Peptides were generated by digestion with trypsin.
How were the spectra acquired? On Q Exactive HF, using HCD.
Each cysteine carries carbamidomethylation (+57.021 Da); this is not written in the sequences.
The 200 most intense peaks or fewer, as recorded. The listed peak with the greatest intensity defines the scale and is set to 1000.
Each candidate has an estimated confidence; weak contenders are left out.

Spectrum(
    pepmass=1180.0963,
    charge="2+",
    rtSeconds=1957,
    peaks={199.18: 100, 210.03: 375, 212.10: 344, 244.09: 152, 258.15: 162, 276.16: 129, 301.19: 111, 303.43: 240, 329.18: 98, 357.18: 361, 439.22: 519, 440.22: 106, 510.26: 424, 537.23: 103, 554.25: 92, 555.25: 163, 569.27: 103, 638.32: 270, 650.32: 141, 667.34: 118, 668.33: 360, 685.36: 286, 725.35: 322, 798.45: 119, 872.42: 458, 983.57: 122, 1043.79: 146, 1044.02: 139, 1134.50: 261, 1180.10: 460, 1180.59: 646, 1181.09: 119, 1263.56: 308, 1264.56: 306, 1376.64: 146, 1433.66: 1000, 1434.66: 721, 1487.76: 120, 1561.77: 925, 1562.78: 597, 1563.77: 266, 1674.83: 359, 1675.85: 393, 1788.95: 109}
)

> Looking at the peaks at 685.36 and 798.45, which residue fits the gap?
The difference is 113.09, which corresponds to leucine or isoleucine (L/I), residue mass 113.08.

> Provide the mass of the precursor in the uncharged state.
2358.178 Da, calculated as (m/z − 1.00728) × 2.

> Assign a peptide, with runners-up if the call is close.
GTAVNELIKGIEFDFSGAAYEK
Match probability: 99%
Other possibilities: none

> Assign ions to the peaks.
ion	m/z
y13	1433.66
y14	1561.77
y13 M+1	1434.66
precursor++ M+1	1180.59
y3	439.22
precursor++	1180.10
y8	872.42
y4	510.26
int. NEL	357.18
b7-NH3	668.33
y15	1674.83
b3-H2O	212.10
y7	725.35
y11	1263.56
y11 M+1	1264.56
b7	685.36
y6	638.32
y10	1134.50
b6-NH3	555.25
y2-H2O	258.15
int. NE	244.09
y12	1376.64
y2	276.16
b10	983.57
b14	1487.76
b8	798.45
precursor++ M+2	1181.09
b7-H2O	667.34
a4	301.19
y3 M+1	440.22
b4	329.18
b6-H2O	554.25

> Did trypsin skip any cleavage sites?
Yes; the enzyme missed 1, after K9.